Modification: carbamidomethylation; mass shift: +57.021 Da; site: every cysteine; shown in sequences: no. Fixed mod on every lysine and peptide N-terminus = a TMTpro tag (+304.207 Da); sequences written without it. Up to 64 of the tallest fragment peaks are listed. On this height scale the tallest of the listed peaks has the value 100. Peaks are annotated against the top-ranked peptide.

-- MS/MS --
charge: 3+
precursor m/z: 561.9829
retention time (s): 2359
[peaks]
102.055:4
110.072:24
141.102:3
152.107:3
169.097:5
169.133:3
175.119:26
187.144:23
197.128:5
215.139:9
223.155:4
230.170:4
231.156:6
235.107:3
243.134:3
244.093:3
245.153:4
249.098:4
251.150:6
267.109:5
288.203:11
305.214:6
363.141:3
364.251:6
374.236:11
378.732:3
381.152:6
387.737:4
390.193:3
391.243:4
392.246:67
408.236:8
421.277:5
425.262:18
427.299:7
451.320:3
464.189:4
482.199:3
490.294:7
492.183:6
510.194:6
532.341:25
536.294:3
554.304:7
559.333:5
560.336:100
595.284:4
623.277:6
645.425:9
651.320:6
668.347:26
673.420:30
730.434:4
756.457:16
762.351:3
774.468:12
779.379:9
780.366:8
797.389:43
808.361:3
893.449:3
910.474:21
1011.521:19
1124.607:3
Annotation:
560.336 → b3
392.246 → b1
797.389 → y6
673.420 → b4
668.347 → y5
175.119 → y1
532.341 → a3
110.072 → imm(H)
187.144 → internal LT-CO
910.474 → y7
1011.521 → y8
425.262 → y3
756.457 → b5-H2O
774.468 → b5
288.203 → y2
779.379 → y6-H2O
215.139 → internal LT
645.425 → a4
408.236 → y3-NH3
780.366 → y6-NH3
554.304 → y4
381.152 → internal NEH
510.194 → internal ENEH
305.214 → tag ion
251.150 → internal HI
651.320 → y5-NH3
364.251 → a1
197.128 → internal LT-H2O
169.097 → internal PA
267.109 → internal EH
223.155 → internal HI-CO
102.055 → imm(E)
249.098 → internal EH-H2O
141.102 → internal PA-CO
244.093 → internal EN
243.134 → internal IE
1124.607 → y9
363.141 → internal NEH-H2O
390.193 → y6-H2O++
536.294 → y4-H2O
893.449 → y7-NH3
Peptide: SPALTIENEHIR (99%)
Mods: only the fixed ones; Molecular formula: C67[13C]7H123N19[15N]2O23; Monoisotopic mass: 1682.9276 Da; Precursor mass error: -0.4 ppm; Explained intensity: 85%; Cleavages seen: 10 of 11; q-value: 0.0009; From protein: Lysosomal alpha-mannosidase (MAN2B1, O00754); Protein positions: 602-613; Organism: Homo sapiens; Termini: one end was not made by the enzyme; Order taken from the database: P2-A3

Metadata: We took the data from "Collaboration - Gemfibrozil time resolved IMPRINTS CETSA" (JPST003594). The sample was prepared from Homo sapiens. Recorded for this sample: strain: PC3; fraction: 5. Enzyme: trypsin. Setup: Q Exactive, HCD.